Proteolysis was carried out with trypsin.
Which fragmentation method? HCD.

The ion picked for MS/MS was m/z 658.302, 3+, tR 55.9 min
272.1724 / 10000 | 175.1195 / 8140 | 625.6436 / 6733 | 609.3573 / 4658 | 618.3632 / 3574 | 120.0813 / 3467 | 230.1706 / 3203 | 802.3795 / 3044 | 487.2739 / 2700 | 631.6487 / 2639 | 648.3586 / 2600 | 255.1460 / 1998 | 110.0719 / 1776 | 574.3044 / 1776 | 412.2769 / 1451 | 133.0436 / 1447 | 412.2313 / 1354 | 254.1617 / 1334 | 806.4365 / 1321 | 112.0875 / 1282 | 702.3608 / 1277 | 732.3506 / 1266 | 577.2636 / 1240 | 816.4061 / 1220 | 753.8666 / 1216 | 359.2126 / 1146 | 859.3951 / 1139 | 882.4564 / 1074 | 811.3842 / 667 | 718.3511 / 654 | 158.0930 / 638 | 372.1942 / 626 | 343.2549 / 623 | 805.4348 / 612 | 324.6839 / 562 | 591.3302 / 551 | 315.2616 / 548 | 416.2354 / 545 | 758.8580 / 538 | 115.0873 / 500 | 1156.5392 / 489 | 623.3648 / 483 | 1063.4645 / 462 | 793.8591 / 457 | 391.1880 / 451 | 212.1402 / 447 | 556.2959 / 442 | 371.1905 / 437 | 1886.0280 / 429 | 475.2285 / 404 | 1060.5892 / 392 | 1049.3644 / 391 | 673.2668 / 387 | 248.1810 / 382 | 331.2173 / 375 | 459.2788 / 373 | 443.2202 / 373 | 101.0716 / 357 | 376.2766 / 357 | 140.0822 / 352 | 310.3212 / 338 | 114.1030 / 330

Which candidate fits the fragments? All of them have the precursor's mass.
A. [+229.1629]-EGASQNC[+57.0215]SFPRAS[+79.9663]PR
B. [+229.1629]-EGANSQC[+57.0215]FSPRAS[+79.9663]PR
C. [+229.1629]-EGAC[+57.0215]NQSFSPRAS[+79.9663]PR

Candidate A, [+229.1629]-EGASQNC[+57.0215]SFPRAS[+79.9663]PR.

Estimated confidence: very strong
Fragment ions: [(101.07, "Q immonium"), (112.09, "R-NH3 immonium"), (120.08, "F immonium"), (133.04, "C(cam) immonium"), (158.09, "y1-NH3"), (175.12, "y1"), (230.17, "cleaved tag"), (254.16, "y2-H2O"), (255.15, "y2-NH3"), (272.17, "y2"), (331.22, "a1"), (359.21, "b1"), (412.23, "y4-H3PO4"), (416.24, "b2"), (459.28, "a3"), (487.27, "b3"), (556.30, "b4-H2O"), (574.30, "b4"), (625.64, "parent-H3PO4^3"), (702.36, "b5"), (732.35, "b11^2"), (758.86, "b12-H2O^2"), (802.38, "b13-H3PO4^2"), (816.41, "b6"), (1063.46, "b8")]